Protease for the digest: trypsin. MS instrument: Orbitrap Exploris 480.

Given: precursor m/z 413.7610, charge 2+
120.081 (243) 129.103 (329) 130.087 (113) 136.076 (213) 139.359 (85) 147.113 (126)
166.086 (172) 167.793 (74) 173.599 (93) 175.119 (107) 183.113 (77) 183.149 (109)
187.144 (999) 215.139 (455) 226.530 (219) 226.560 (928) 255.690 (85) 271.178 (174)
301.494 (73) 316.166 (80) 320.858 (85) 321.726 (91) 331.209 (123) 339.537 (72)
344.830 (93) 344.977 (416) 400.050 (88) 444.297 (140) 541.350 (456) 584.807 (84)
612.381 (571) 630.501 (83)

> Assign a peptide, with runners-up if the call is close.
1) TIAPIVGR (99%)

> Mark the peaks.
ion	m/z
y1	175.119
y3	331.209
y4	444.297
y5	541.350
y5^2+	271.178
y6	612.381
b2	215.139
a2	187.144

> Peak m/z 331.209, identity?
At m/z 331.209 the ion is y3, which denotes the last 3 residues (VGR), charge 1+.

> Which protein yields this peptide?
Pre-mRNA-splicing factor CEF1 (DAEQUDRAFT_695271, A0A165NAC0, Daedalea quercina), residues 84 to 91; number of other genes with the same peptide: 1.

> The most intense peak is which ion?
m/z 187.144, ion a2, the first 2 residues (TI), charge 1+, minus CO.